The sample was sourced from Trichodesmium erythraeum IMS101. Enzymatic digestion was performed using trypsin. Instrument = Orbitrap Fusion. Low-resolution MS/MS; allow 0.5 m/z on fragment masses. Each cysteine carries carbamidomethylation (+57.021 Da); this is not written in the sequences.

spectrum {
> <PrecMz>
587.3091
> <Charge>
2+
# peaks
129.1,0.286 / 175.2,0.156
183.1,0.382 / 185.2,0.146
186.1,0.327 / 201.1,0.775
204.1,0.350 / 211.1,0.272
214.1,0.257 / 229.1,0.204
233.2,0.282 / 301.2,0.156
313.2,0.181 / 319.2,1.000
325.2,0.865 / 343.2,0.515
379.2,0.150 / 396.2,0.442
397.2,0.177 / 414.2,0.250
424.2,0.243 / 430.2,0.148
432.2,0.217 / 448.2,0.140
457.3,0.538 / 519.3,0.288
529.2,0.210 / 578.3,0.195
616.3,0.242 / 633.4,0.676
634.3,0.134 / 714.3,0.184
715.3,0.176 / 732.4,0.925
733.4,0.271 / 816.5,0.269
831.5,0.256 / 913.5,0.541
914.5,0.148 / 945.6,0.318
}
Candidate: DNLVSKSSIPN (weak); or DNLVSKSSPIN (very weak); or DLNVSKSSIPN (very weak)
Fragment annotation (best match): 732.4 y7, 325.2 b3-H2O or y3-H2O, 343.2 y3 or b3, 733.4 y7 isotope, 831.5 y8 or b8, 414.2 a4, 424.2 b4-H2O, 529.2 b5, 578.3 parent-H2O++, 430.2 y4